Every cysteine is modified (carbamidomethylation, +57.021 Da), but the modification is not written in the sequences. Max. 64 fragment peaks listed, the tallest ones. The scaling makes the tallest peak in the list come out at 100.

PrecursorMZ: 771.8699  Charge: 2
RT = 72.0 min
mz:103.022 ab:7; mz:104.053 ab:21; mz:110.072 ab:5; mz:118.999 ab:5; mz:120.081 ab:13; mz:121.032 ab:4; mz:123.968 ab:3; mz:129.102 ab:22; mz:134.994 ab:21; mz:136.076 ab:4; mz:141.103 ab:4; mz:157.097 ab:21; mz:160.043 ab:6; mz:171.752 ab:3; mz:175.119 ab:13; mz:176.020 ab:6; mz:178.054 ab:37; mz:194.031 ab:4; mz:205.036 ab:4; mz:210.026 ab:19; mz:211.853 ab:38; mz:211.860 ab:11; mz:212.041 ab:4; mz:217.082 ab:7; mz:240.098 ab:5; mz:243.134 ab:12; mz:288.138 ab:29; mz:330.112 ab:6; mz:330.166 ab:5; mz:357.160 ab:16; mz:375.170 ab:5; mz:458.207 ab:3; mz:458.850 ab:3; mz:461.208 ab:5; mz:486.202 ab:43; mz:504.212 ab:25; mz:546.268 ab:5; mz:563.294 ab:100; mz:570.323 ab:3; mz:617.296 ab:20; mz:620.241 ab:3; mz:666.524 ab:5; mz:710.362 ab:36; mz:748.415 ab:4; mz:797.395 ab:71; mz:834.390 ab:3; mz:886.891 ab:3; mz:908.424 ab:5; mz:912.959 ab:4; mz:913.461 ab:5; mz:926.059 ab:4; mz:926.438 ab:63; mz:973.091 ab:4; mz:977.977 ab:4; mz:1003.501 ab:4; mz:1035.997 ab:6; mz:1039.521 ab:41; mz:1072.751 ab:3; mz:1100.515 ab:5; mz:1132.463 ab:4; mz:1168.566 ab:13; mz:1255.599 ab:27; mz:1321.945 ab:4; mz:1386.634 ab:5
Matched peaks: y1 +R 175.12 | y5 563.29 | y6 +F 710.36 | y7 +S 797.40 | y8 +E 926.44 | y9 +L 1039.52 | y10 +E 1168.57 | y11 +S 1255.60 | y12 +M 1386.63 | b1 +[+43.0058]-L 157.10 | b2 +M 288.14 | b3 +S 375.17 | b4 +E 504.21 | b5 +L 617.30 | y5-NH3 546.27 | y8-H2O 908.42 | b3-H2O 357.16 | b4-H2O 486.20 | a1 129.10 | int(SE) 217.08 | int(EL) 243.13 | int(SEL) 330.17 | int(MSEL) 461.21 | imm(M) 104.05 | imm(F) 120.08
Best hit: [+43.0058]-LMSELESFPGSFR (confidence 99%)
Calculated mass: 1541.7184 Da; Intensity explained: 70%; Protein: Cell division cycle-associated protein 7 (CDCA7, Q9BWT1); Position in protein: 132-144; Taxon: Homo sapiens

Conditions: Taxon: Homo sapiens. Recorded for this sample: strain: U2OS; material: cells; method: Q Exactive HF; fraction: F4. The protease here was trypsin. Fragmentation: HCD.